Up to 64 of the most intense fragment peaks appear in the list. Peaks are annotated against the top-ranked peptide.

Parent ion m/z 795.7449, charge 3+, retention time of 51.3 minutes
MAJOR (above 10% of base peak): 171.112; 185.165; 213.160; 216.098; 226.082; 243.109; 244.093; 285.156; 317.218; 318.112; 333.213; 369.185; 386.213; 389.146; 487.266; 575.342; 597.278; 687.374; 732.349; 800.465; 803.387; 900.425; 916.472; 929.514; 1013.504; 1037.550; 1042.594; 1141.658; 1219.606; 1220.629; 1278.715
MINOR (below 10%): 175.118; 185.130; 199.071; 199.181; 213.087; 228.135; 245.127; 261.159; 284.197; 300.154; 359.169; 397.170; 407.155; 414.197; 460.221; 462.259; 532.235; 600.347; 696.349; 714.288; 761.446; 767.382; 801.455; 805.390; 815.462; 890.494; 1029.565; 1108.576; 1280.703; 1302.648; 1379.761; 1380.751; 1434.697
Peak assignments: 175.118 [y1 +R], 386.213 [y3 +PN], 487.266 [y4 +T], 600.347 [y5 +L], 687.374 [y6 +S], 800.465 [y7 +I], 929.514 [y8 +E], 1042.594 [y9 +L], 1141.658 [y10 +V], 1278.715 [y11 +H], 1379.761 [y12 +T], 171.112 [b2 +GL], 285.156 [b3 +N], 414.197 [b4 +E], 369.185 [y3-NH3], 397.170 [b4-NH3], 359.169 [int PFN], 389.146 [int NEY-H2O], 407.155 [int NEY], 460.221 [int PFNT], 597.278 [int PFNTH], 696.349 [int PFNTHV]
Proposed peptides:
#1 GLNEYAPFNTHVLEISLTPNR: 99%
PTMs: none
Molecular formula: C107H165N29O33
Theoretical neutral mass: 2384.2125 Da
Precursor mass error: +0.2 ppm
Matched intensity: 33%
Bonds covered: 14 of 20
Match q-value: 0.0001
Source protein: Phenylalanine--tRNA ligase beta subunit (pheT, A0AAE7P5K8)
Precursor neutral mass: 2384.213 Da

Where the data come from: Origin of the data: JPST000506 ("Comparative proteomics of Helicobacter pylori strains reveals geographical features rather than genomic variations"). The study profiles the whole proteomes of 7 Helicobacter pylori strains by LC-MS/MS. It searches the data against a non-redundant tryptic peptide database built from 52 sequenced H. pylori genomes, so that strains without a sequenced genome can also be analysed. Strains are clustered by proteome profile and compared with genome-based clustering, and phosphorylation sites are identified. Experimental condition: organism: Helicobacter pylori. Protein digestion was performed with trypsin.